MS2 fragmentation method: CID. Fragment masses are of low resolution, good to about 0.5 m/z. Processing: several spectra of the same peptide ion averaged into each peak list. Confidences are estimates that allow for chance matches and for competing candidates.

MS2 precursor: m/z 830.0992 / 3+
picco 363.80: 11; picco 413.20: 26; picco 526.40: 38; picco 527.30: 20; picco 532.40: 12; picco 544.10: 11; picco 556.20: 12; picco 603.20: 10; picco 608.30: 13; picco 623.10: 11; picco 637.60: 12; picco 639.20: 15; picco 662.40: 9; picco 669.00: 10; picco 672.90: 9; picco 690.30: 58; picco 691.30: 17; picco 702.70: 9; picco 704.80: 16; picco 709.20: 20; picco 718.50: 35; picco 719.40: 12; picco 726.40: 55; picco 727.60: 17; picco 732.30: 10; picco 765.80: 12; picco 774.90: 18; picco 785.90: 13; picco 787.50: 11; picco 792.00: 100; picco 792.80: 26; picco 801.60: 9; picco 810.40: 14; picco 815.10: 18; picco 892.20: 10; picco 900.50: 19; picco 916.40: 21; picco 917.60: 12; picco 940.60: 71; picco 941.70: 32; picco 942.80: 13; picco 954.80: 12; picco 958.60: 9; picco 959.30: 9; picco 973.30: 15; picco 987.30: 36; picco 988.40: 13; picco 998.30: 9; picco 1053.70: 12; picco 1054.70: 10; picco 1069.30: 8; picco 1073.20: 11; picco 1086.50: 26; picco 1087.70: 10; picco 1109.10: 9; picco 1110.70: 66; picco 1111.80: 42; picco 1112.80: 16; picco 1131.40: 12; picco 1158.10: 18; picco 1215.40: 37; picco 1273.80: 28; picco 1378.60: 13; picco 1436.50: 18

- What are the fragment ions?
  363.80 [y6²⁺], 413.20 [y3], 526.40 [y4], 532.40 [b4], 544.10 [b10²⁺], 608.30 [b11²⁺], 637.60 [y11²⁺], 639.20 [y5], 690.30 [b6], 691.30 [b6+i], 718.50 [b13²⁺], 726.40 [y6], 727.60 [y6+i], 774.90 [b14²⁺], 792.00 [y21³⁺], 916.40 [b8], 917.60 [b8+i], 940.60 [y8], 941.70 [y8+i], 987.30 [b9], 988.40 [b9+i], 1053.70 [y9], 1086.50 [b10], 1087.70 [b10+i], 1109.10 [y20²⁺], 1110.70 [y10], 1111.80 [y10+i], 1215.40 [b11], 1273.80 [y11], 1378.60 [b12]

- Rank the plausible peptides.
  DRFLSAPEAVEYGLVDSILTHR, probability 99%

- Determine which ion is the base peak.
  The peak at m/z 792.00 comes from y21³⁺, that is, the last 21 residues (RFLSAPEAVEYGLVDSILTHR), charge 3+.

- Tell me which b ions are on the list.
  b4, b6, b8, b9, b10, b11, b12, b13 and b14.